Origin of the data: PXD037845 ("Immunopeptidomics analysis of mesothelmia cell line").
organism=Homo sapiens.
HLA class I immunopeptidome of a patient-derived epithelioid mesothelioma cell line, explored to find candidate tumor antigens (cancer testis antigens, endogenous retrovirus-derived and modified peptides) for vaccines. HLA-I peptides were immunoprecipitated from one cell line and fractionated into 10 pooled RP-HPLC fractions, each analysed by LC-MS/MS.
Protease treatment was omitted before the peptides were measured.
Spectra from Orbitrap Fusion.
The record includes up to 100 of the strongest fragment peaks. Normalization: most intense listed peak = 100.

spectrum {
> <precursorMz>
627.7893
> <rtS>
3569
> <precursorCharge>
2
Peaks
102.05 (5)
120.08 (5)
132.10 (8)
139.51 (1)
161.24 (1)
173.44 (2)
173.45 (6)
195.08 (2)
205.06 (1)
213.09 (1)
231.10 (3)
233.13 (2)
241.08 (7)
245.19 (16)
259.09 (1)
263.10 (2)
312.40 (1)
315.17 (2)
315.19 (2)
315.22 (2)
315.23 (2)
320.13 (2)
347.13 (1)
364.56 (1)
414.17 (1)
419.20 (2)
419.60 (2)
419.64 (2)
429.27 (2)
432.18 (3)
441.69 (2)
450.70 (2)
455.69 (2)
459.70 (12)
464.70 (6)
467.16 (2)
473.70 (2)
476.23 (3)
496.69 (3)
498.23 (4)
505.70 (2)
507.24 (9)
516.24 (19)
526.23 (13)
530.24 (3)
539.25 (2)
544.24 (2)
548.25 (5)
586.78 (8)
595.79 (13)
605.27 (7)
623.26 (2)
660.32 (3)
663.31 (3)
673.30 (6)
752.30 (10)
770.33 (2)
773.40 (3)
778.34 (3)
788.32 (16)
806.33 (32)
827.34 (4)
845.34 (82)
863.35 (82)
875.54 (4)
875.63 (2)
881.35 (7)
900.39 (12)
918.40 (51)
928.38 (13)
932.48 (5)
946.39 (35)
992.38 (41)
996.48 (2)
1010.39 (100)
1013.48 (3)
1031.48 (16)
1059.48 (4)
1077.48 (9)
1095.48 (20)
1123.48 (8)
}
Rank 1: EEERFDGM[Oxidation]LL
Chance of being right: 99%
Runners-up: -
Modified residues: oxidation on M8
Calculated monoisotopic mass: 1253.5598 Da
Error: +3.4 ppm
Explained intensity: 70%
Cleavages seen: 6 of 9
Organism: Homo sapiens
Labelled peaks:
132.10	y1
245.19	y2
996.48	y8
259.09	b2
544.24	b4
806.33	b6
863.35	b7
432.18	b7++
1010.39	b8
505.70	b8++
1123.48	b9
932.48	y8-CH4SO
241.08	b2-H2O
526.23	b4-H2O
673.30	b5-H2O
788.32	b6-H2O
845.34	b7-H2O
946.39	b8-CH4SO
992.38	b8-H2O
496.69	b8-H2O++
1059.48	b9-CH4SO
102.05	a1
231.10	a2
516.24	a4
778.34	a6
1095.48	a9
595.79	p-CH4SO++
205.06	int(GM[Oxidation])
263.10	int(FD)
320.13	int(FDG)
419.20	int(RFD)
467.16	int(FDGM[Oxidation])
476.23	int(RFDG)
548.25	int(ERFD)
120.08	F immonium